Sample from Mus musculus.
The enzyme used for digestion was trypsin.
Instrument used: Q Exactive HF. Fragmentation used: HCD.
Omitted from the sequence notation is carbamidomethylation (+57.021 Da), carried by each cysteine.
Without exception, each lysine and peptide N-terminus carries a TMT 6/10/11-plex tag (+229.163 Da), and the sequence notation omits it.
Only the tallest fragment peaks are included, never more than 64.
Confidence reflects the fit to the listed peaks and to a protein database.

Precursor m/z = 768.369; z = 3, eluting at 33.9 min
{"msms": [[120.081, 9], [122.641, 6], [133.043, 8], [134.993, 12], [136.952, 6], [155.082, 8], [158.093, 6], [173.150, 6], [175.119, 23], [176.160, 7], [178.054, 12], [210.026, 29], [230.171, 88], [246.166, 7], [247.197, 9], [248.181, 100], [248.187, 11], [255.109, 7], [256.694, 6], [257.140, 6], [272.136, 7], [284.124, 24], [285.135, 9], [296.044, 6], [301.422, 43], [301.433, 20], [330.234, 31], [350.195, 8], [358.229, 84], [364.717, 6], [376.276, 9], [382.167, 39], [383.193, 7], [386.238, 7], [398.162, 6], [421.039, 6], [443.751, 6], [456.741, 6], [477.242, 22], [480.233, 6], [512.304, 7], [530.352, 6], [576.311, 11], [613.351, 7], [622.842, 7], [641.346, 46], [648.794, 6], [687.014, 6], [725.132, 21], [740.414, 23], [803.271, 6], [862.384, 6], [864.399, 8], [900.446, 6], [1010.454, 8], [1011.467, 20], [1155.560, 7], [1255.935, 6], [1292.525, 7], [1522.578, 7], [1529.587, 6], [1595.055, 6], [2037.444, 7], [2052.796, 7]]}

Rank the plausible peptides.
QPGEVCGPTHFQCVSTNR, 99%

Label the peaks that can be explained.
y1 175.119
y4 477.242
y5 576.311
y7 864.399
y8 1011.467
b1 358.229
b3 512.304
b4 641.346
b5 740.414
b6 900.446
b9 1155.560
y1-NH3 158.093
y2-NH3 272.136
a1 330.234
a4 613.351
int(PGE) 284.124
int(PGEV) 383.193
immonium F 120.081
immonium C(cam) 133.043
cleaved tag 230.171